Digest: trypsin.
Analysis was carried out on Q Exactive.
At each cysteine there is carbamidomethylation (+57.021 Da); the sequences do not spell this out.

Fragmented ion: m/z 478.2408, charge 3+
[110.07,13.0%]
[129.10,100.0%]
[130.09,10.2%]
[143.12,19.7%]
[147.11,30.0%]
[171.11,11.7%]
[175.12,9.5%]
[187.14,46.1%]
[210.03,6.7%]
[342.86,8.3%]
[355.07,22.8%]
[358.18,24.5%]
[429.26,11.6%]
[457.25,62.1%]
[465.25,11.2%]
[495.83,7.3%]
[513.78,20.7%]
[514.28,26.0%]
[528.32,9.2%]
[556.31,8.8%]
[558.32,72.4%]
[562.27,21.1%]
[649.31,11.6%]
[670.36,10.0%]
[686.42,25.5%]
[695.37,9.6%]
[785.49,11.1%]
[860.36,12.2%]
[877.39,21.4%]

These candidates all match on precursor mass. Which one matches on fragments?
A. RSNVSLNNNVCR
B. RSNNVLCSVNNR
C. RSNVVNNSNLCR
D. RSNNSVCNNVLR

C, which is RSNVVNNSNLCR.

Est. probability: 0.99
Peak labels: [(175.12, "y(1)"), (358.18, "b(3)"), (429.26, "a(4)"), (457.25, "b(4)"), (556.31, "b(5)"), (562.27, "y(4)"), (649.31, "y(5)"), (670.36, "b(6)"), (860.36, "y(7)-NH3"), (877.39, "y(7)")]